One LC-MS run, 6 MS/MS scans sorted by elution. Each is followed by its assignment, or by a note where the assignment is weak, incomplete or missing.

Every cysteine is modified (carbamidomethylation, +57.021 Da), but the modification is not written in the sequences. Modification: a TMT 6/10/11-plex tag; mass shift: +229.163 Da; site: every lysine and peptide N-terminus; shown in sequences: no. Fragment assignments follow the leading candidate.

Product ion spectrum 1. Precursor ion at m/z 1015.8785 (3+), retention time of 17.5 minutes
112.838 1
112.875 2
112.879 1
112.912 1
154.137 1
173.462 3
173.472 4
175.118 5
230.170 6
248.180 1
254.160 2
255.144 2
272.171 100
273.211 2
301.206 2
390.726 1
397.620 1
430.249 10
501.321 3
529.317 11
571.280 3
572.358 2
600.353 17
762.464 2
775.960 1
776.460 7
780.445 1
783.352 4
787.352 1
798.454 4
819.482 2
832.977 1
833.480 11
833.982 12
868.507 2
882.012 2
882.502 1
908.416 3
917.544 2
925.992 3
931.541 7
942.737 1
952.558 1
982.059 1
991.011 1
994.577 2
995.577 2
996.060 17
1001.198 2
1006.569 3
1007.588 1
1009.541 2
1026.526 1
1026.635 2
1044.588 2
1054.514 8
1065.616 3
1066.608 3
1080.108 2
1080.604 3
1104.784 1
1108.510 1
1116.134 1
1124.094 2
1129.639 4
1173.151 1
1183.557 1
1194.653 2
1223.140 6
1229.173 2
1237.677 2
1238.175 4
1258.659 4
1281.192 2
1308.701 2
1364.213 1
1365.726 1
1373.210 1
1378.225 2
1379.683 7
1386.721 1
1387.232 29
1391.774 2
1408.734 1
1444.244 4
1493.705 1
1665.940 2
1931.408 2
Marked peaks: 175.118 y1 | 230.170 whole tag | 254.160 y2-H2O | 255.144 y2-NH3 | 272.171 y2 | 273.211 a1 | 301.206 b1 | 430.249 b2 | 501.321 a3 | 529.317 b3 | 571.280 y5 | 572.358 a4 | 600.353 b4 | 776.460 b11++ | 780.445 b6-H2O | 787.352 y7 | 798.454 b6 | 833.480 b12++ | 833.982 b12++ M+1 | 868.507 internal PVAEKN | 882.012 b13++ | 925.992 y15++ | 931.541 b14++ | 994.577 b8 | 995.577 b8 M+1 | 996.060 b15++ | 1009.541 precursor-H2O+++ | 1044.588 b16++ | 1054.514 y10 | 1065.616 b9 | 1080.108 b17++ | 1080.604 b17++ M+1 | 1124.094 y19++ | 1129.639 b18++ | 1173.151 b19++ | 1183.557 y11 | 1194.653 b10 | 1223.140 y21++ | 1229.173 b20-NH3++ | 1237.677 b20++ | 1238.175 b20++ M+1 | 1258.659 y22++ | 1281.192 b21++ | 1364.213 y24-NH3++ | 1378.225 b23-H2O++ | 1379.683 y13 | 1387.232 b23++ | 1665.940 b12
Sequence: AEVAPTPVAEKNPVEPAVSESPDPR with an M+1 precursor
Match probability: 0.99
Calculated mass: 3043.6232 Da
Share of listed intensity explained: 83%
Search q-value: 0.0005
Neutral mass: 3044.614 Da (M+1 peak)

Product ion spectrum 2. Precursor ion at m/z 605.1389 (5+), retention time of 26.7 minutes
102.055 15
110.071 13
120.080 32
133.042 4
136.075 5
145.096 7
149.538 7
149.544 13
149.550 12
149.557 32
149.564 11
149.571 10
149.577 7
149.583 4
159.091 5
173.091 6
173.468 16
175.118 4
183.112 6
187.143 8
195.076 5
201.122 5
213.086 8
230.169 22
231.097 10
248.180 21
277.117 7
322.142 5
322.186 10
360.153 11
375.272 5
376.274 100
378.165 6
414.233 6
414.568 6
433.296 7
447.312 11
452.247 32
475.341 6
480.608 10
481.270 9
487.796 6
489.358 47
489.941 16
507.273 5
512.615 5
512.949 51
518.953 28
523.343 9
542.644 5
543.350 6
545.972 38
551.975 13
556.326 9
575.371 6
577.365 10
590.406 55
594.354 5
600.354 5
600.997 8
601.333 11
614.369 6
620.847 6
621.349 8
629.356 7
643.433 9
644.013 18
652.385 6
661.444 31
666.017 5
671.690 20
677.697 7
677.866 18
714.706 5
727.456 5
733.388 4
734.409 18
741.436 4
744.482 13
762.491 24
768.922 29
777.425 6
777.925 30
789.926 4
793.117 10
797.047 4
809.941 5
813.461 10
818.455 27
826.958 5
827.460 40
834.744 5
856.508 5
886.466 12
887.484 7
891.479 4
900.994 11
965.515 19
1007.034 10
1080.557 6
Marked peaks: 102.055 E immonium | 110.071 H immonium | 120.080 F immonium | 133.042 C(cam) immonium | 145.096 internal TA-CO | 173.091 internal TA | 183.112 internal IS-H2O | 201.122 internal IS | 213.086 internal ET-H2O | 230.169 whole tag | 231.097 internal ET | 277.117 internal FE | 360.153 internal FET-H2O | 376.274 y1 | 378.165 internal FET | 414.233 b6+++ | 414.568 b6+++ M+1 | 452.247 b7+++ | 487.796 b4++ | 489.358 y2 | 489.941 b8+++ | 518.953 b9+++ | 551.975 b10+++ | 556.326 b5++ | 590.406 y3 | 600.997 b11+++ | 601.333 precursor-H2O^5 | 620.847 b6++ | 621.349 b6++ M+1 | 643.433 y4-H2O | 644.013 b12+++ | 661.444 y4 | 677.697 b13+++ | 677.866 b7++ | 734.409 b8++ | 744.482 y5-H2O | 762.491 y5 | 768.922 b9-H2O++ | 777.925 b9++ | 818.455 b10-H2O++ | 827.460 b10++ | 900.994 b11++ | 965.515 b12++ | 1007.034 b13-H2O++ | 1080.557 b14++
Sequence: KCLNHENISVFETEVTATIK with an M+1 precursor
Match probability: 0.99
Calculated mass: 3019.6621 Da
Share of listed intensity explained: 61%
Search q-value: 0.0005
Neutral mass: 3020.658 Da (M+1 peak)

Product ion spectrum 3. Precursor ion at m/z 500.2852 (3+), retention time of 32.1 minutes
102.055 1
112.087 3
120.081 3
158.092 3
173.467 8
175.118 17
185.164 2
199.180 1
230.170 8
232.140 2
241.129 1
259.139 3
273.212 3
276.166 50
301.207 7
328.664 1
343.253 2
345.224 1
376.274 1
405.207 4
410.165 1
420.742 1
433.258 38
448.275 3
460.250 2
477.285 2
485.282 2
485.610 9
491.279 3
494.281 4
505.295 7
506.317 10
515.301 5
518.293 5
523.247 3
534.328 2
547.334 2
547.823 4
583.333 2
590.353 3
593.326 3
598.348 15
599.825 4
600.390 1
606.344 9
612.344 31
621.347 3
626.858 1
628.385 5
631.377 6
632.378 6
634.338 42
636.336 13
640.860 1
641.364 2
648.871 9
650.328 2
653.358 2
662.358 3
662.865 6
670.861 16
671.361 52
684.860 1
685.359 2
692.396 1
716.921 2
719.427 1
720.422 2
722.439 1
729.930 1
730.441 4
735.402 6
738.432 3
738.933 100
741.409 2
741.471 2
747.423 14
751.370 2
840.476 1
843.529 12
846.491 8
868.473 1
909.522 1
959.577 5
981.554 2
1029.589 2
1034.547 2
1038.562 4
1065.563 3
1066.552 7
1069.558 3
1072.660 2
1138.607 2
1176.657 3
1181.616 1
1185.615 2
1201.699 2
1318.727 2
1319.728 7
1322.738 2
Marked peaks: 102.055 E immonium | 112.087 R-NH3 immonium | 120.081 F immonium | 158.092 y1-NH3 | 175.118 y1 | 230.170 whole tag | 259.139 y2-NH3 | 273.212 a1 | 276.166 y2 | 301.207 b1 | 405.207 y3 | 448.275 b2 | 494.281 precursor-H2O+++ | 505.295 b3 | 518.293 y4 | 599.825 y10++ | 631.377 y5 | 730.441 y6 | 840.476 a6 | 843.529 y7 | 868.473 b6 | 981.554 b7 | 1034.547 y9-NH3 | 1181.616 y10-NH3
Sequence: AFGELVLIETR with a sodium ion in place of a proton (+21.982 Da); the site is not settled
Match probability: 0.90
Neutral mass: 1497.834 Da

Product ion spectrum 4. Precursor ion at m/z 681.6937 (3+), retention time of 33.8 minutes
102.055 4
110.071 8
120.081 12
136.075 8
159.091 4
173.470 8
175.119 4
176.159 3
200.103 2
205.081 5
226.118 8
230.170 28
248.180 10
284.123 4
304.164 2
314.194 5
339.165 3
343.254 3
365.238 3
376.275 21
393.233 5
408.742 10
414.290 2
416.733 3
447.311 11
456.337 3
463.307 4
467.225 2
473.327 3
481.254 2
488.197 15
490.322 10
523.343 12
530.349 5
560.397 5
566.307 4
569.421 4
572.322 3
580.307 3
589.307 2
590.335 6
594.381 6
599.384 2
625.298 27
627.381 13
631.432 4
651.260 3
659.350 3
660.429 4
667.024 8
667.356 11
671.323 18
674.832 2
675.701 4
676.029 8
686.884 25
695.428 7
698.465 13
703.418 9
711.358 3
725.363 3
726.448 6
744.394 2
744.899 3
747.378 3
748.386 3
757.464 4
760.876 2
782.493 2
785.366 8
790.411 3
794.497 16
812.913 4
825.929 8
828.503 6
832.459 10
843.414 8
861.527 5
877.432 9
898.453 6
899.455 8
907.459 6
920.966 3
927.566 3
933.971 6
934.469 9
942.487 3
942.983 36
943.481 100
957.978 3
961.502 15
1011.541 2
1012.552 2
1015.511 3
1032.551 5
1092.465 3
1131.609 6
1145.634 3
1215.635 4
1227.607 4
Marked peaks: 120.081 F immonium | 136.075 Y immonium | 230.170 whole tag | 365.238 a1 | 376.275 y1 | 393.233 b1 | 523.343 y2 | 594.381 y3 | 671.323 b3 | 675.701 precursor-H2O+++ | 676.029 precursor-NH3+++ | 686.884 y10++ | 695.428 y4 | 744.394 y11++ | 744.899 y11++ M+1 | 785.366 b4 | 794.497 y5 | 825.929 y12++ | 898.453 b5 | 1011.541 b6 | 1012.552 b6 M+1 | 1032.551 y7 | 1145.634 y8
Sequence: YYDNIITDVTAFK plus a sodium ion in place of a proton (+21.982 Da), site not determined
Match probability: 0.90
Neutral mass: 2042.059 Da

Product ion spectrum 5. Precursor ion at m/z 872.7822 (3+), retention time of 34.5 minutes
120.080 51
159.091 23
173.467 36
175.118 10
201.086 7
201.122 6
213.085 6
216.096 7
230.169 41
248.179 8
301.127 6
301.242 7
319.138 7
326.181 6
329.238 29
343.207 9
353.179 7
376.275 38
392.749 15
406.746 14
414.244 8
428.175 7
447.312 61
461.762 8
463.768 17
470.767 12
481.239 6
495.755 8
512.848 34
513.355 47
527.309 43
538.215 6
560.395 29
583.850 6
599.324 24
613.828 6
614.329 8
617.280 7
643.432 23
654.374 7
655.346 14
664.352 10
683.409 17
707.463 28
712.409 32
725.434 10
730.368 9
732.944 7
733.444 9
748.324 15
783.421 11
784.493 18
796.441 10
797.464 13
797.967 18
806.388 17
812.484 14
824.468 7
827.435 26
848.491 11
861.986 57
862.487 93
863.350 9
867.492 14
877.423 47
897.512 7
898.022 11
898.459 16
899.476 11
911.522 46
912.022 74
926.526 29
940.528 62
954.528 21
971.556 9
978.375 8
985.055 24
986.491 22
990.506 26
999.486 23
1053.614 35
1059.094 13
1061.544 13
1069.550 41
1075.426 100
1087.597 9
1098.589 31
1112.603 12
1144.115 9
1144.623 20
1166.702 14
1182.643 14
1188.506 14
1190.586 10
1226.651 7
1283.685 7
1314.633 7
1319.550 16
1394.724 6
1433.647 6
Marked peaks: 175.118 y1 | 230.169 whole tag | 513.355 b3 | 538.215 y9++ | 617.280 y5 | 725.434 b5 | 748.324 y6 | 812.484 b6 | 863.350 y7 | 940.528 b7 | 978.375 y8 | 1053.614 b8 | 1075.426 y9 | 1166.702 b9 | 1188.506 y10
Sequence: LGIPDSQIILM[+15.9949]LPDDMACNPR with an M+2 precursor
Match probability: 0.99
Calculated mass: 2613.3168 Da
Share of listed intensity explained: 20%
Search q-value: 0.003
Neutral mass: 2615.325 Da (M+2 peak)

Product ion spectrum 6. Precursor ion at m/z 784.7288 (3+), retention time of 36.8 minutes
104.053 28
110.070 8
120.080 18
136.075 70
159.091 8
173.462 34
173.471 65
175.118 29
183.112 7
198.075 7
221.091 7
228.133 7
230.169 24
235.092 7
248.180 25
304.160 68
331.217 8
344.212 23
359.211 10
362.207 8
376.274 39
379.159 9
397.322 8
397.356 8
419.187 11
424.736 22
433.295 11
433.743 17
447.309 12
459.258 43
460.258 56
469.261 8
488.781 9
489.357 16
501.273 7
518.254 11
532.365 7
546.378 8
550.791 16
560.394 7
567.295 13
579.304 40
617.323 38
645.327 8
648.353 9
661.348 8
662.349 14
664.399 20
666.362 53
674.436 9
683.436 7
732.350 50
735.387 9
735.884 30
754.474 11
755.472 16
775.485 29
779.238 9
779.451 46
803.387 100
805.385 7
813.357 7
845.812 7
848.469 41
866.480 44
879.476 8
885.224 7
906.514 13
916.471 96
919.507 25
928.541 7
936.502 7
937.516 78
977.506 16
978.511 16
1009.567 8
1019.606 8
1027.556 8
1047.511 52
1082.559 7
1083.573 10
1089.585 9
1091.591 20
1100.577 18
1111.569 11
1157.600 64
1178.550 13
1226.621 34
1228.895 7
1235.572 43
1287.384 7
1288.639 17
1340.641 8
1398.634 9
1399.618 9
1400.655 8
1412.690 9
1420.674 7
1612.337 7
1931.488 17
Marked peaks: 104.053 M immonium | 136.075 Y immonium | 175.118 y1 | 221.091 internal YG | 230.169 whole tag | 304.160 y2 | 379.159 internal SAYG | 419.187 y3 | 518.254 y4 | 567.295 b3 | 617.323 y5 | 648.353 b4-H2O | 666.362 b4 | 732.350 y6 | 779.451 b5 | 803.387 y7 | 848.469 b6-H2O | 866.480 b6 | 916.471 y8 | 919.507 b7-H2O | 937.516 b7 | 1047.511 y9 | 1082.559 b8-H2O | 1100.577 b8 | 1157.600 b9
Sequence: YSSVLSAYGM[+15.9949]MLADVVDER with an M+1 precursor
Match probability: 0.70
Not ruled out: YSSVLSAYGMM[+15.9949]LADVVDER with an M+1 precursor 0.15
The peaks do not settle the modification site.
Neutral mass: 2351.165 Da (M+1 peak)

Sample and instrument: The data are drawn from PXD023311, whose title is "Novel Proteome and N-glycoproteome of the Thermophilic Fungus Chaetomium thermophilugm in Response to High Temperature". The biological source of the sample is Thermochaetoides thermophila. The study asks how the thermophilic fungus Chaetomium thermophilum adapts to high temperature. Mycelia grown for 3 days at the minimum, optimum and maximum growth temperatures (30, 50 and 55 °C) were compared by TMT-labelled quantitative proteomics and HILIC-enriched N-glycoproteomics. Experimental condition: strain: CGMCC 3.17990; material: mycelium; medium: CCM medium; time: 3 days growth; temperature: 30, 50 and 55 °C mixed in one TMT set; fraction: 7. The digest was prepared with trypsin. Instrument: Q Exactive Plus, HCD.